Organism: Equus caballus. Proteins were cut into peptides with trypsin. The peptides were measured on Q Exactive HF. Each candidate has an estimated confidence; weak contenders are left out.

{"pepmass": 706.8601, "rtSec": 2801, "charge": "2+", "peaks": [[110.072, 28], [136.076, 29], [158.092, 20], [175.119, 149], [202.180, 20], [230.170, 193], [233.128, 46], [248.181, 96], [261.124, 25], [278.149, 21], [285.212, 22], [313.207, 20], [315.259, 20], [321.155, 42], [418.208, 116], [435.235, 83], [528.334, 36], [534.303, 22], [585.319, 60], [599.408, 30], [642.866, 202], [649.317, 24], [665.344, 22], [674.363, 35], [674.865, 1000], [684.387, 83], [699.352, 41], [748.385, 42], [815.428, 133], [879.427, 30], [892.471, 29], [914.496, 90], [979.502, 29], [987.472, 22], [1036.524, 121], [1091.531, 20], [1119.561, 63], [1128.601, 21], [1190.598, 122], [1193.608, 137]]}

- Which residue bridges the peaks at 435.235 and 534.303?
  The separation is 99.068, consistent with valine (V) at residue mass 99.068.

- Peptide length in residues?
  It has 10 residues.

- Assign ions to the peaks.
  prec-CH4SO(2+)	674.87
cleaved tag	230.17
y1	175.12
b6-CH4SO	815.43
y9	1036.52
y3-NH3	418.21
b7-CH4SO	914.50
b5-CH4SO	684.39
y3	435.24
b4-CH4SO	585.32
y2-NH3	321.16
b5	748.39
b6	879.43
y8	979.50
y7	892.47
immonium Y	136.08
b4	649.32
y5	665.34
y4	534.30
y1-NH3	158.09

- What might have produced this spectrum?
  (tmt)-M(ox)GSQVMVPYR [0.99]

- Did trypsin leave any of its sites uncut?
  Count: 0.

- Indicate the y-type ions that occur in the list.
  y1, y3, y4, y5, y7, y8 and y9.